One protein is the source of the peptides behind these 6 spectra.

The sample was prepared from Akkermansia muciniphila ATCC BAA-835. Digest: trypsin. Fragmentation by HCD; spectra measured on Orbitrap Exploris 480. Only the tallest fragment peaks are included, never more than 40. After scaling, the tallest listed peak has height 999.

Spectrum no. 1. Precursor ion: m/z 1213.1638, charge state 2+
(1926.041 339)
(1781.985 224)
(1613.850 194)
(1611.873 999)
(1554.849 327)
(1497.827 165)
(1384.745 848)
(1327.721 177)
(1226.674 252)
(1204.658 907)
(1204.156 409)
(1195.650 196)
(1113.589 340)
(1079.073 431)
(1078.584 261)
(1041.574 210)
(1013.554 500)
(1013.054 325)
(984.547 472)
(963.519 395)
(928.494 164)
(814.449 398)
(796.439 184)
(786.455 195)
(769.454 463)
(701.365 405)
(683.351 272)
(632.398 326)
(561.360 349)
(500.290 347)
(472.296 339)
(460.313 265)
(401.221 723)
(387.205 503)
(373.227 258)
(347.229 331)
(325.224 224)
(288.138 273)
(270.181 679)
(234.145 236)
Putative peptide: IGVMVGSGIGGLGTLESQHATLLSK, 0.99
Peak labels:
y2 +SK 234.145
y3 +L 347.229
y4 +L 460.313
y5 +T 561.360
y6 +A 632.398
y7 +H 769.454
y9 +SQ 984.547
y10 +E 1113.589
y11 +L 1226.674
y12 +T 1327.721
y13 +G 1384.745
y14 +L 1497.827
y15 +G 1554.849
y16 +G 1611.873
y18 +GI 1781.985
y20 +GS 1926.041
y20++ 963.519
y21++ +V 1013.054
b3 +IGV 270.181
b4 +M 401.221
b5 +V 500.290
b8 +GSG 701.365
b9 +I 814.449
b11 +GG 928.494
b12 +L 1041.574
b8-H2O 683.351
b9-H2O 796.439
a4 373.227
a5 472.296
a9 786.455
p-H2O++ 1204.156
GVM internal 288.138
GVMV internal 387.205
y21++ 13C 1013.554
p-H2O++ 13C 1204.658

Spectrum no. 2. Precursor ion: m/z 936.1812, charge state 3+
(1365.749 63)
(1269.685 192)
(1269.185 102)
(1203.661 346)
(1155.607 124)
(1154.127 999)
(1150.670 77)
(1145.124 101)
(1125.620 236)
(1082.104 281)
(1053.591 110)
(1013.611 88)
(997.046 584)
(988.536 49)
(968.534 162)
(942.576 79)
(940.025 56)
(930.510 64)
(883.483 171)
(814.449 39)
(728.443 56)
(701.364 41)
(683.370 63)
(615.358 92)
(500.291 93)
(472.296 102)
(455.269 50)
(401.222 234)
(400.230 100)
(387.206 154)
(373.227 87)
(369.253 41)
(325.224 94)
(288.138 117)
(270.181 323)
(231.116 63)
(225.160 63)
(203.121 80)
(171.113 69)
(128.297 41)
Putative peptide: IGVMVGSGIGGLGTLESQHATLLSKGPAR, 0.99
Peak labels:
y4 400.230
y6 +SK 615.358
y7 +L 728.443
y9 +TL 942.576
y10 +A 1013.611
y11 +H 1150.670
y13 +SQ 1365.749
y17++ 883.483
y18++ +L 940.025
y19++ +G 968.534
y20++ +G 997.046
y21++ +I 1053.591
y22++ +G 1082.104
y23++ +S 1125.620
y24++ +G 1154.127
y25++ +V 1203.661
y26++ +M 1269.185
b2 +IG 171.113
b3 +V 270.181
b4 +M 401.222
b5 +V 500.291
b8 +GSG 701.364
b9 +I 814.449
y20-NH3++ 988.536
y24-H2O++ 1145.124
a4 373.227
a5 472.296
p-NH3+++ 930.510
VM-CO internal 203.121
VM internal 231.116
GVM internal 288.138
GVMV internal 387.206
y26++ 13C 1269.685

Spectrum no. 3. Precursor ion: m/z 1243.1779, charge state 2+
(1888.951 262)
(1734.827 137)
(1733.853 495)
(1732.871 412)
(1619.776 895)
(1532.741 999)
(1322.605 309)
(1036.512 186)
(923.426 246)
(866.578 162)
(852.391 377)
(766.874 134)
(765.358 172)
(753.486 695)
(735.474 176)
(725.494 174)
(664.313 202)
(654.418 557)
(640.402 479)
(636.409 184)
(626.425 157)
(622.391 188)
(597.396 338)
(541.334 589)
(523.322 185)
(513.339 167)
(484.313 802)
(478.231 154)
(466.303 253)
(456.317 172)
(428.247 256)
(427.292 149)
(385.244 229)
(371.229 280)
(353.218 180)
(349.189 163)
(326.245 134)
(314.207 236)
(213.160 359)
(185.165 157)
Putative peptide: IVITGIGVISPLGNDLASTWEAMK, 0.99
Peak labels:
y3 +AMK 349.189
y4 +E 478.231
y5 +W 664.313
y6 +T 765.358
y7 +S 852.391
y8 +A 923.426
y9 +L 1036.512
y12 +GND 1322.605
y14 +PL 1532.741
y14++ 766.874
y15 +S 1619.776
y16 +I 1732.871
y18 +GV 1888.951
b2 +IV 213.160
b3 +I 326.245
b4 +T 427.292
b5 +G 484.313
b6 +I 597.396
b7 +G 654.418
b8 +V 753.486
b9 +I 866.578
b5-H2O 466.303
b7-H2O 636.409
b8-H2O 735.474
a2 185.165
a5 456.317
a7 626.425
a8 725.494
VIT internal 314.207
VITG internal 371.229
ITGI internal 385.244

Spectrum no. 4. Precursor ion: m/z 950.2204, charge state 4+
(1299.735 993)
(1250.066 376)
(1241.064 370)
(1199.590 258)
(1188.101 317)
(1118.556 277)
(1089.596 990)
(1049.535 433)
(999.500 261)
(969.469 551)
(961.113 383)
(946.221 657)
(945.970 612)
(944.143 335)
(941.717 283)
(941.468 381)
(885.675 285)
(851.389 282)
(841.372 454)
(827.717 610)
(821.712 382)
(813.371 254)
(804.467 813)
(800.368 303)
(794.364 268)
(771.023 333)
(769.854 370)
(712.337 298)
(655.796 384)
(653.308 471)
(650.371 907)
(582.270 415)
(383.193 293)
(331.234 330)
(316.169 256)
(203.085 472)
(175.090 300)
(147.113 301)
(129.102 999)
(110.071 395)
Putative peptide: MALEHAGMKPEDIDYVNTHGTSTPLGDICEIKAIK, 0.99
Peak labels:
y1 +K 147.113
y3 +AI 331.234
y7 804.467
y10 +GDI 1089.596
y12 +PL 1299.735
y12++ 650.371
y22++ 1188.101
y31+++ 1118.556
b2 +MA 203.085
b3 +L 316.169
b5 +EH 582.270
b6 +A 653.308
b8 +GM 841.372
b9 +K 969.469
b12++ +PED 655.796
b13++ +I 712.337
b14++ +D 769.854
b15++ +Y 851.389
b21+++ 771.023
b23++ +ST 1250.066
b27+++ 961.113
y1-H2O 129.102
b23-H2O++ 1241.064
a2 175.090
a8 813.371
a9 941.468
p-NH3++++ 945.970
PLGD internal 383.193
immonium H 110.071
p-NH3++++ 13C 946.221

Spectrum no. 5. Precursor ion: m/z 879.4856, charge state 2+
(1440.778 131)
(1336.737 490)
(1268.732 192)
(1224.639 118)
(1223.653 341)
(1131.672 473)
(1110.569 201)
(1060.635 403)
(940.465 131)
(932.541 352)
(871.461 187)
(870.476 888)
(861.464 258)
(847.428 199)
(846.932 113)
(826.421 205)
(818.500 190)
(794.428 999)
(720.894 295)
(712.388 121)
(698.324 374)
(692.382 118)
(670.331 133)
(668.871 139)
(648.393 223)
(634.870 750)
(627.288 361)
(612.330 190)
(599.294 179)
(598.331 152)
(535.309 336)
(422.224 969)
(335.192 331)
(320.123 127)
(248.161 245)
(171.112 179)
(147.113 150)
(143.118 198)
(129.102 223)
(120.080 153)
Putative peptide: AVFGDHAKNGLLISSTK, 0.99
Peak labels:
y1 +K 147.113
y2 +T 248.161
y3 +S 335.192
y4 +S 422.224
y5 +I 535.309
y6 +L 648.393
y8 +GL 818.500
y9 +N 932.541
y10 +K 1060.635
y11 +A 1131.672
y12 +H 1268.732
y12++ 634.870
y13++ +D 692.382
y14 +G 1440.778
y14++ 720.894
y15++ +F 794.428
b2 +AV 171.112
b6 627.288
b7 +A 698.324
b8 +K 826.421
b9 +N 940.465
b11 +GL 1110.569
b12 +L 1223.653
b12++ 612.330
b13 +I 1336.737
b13++ 668.871
b14++ +S 712.388
y1-H2O 129.102
a2 143.118
a6 599.294
a7 670.331
p-H2O++ 870.476
FGD internal 320.123
immonium F 120.080

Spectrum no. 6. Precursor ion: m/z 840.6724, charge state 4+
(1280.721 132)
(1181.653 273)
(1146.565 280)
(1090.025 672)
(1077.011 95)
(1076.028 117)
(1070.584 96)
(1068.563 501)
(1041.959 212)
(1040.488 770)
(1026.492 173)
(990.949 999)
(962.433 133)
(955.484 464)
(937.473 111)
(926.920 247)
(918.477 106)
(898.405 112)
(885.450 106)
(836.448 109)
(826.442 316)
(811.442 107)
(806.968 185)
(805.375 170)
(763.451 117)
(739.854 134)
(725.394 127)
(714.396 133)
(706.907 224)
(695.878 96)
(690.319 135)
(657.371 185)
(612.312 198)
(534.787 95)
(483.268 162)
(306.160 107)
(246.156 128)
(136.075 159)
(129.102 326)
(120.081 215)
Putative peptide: ASRPYDVDRDGFVMGEGAGVVILETLEHAQK, 0.99
Peak labels:
y4 483.268
y5 +E 612.312
y6 +L 725.394
y7 +T 826.442
y8 +E 955.484
y9 +L 1068.563
y9++ 534.787
y10 +I 1181.653
y11 +V 1280.721
b6 690.319
b13++ 739.854
b14++ +M 805.375
b16++ +GE 898.405
b17++ +G 926.920
b18++ +A 962.433
b19++ +G 990.949
b20++ +V 1040.488
b21++ +V 1090.025
b22++ +I 1146.565
y1-H2O 129.102
y8-H2O 937.473
immonium F 120.081
immonium Y 136.075

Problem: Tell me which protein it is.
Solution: 3-oxoacyl-[acyl-carrier-protein] synthase 2 (Amuc_1327, B2UKM8).

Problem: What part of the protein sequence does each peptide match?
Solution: IVITGIGVISPLGNDLASTWEAMK (6-29), IGVMVGSGIGGLGTLESQHATLLSK (102-126), IGVMVGSGIGGLGTLESQHATLLSKGPAR (102-130), ASRPYDVDRDGFVMGEGAGVVILETLEHAQK (220-250), MALEHAGMKPEDIDYVNTHGTSTPLGDICEIKAIK (287-321), AVFGDHAKNGLLISSTK (322-338).

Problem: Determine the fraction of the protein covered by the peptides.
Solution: 33% (136 of 415 residues).